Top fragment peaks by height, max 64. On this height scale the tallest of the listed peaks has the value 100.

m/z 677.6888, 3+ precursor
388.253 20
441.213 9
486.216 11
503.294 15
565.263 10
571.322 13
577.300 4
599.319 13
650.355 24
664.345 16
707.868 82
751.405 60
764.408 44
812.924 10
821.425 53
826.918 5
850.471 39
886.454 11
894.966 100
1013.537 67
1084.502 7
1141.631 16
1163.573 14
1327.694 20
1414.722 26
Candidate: EIFNISGEKYVTFDGLAK
ID confidence: 99%
Competing matches: n/a
Mods: none
Elemental formula: C94H143N21O29
Calculated monoisotopic mass: 2030.0361 Da
Share of listed intensity explained: 91%
Cleavages seen: 11 of 17
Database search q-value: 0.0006
Observed mass: 2030.045 Da
Interpreted peaks: 388.253 (y4) | 650.355 (y6) | 751.405 (y7) | 850.471 (y8) | 1013.537 (y9) | 1141.631 (y10) | 571.322 (y10²⁺) | 1327.694 (y12) | 664.345 (y12²⁺) | 1414.722 (y13) | 707.868 (y13²⁺) | 764.408 (y14²⁺) | 821.425 (y15²⁺) | 894.966 (y16²⁺) | 812.924 (y15-NH3²⁺) | 886.454 (y16-NH3²⁺) | 599.319 (b5-H2O) | 1163.573 (b10-H2O)

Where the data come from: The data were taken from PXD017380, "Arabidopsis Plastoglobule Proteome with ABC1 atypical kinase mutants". Source organism: Arabidopsis thaliana. Recorded for this sample: strain: Col-0; time: 2.5 weeks growth; medium: soil, 16 hour photoperiod. Digestion enzyme: trypsin. Data acquired on Q Exactive.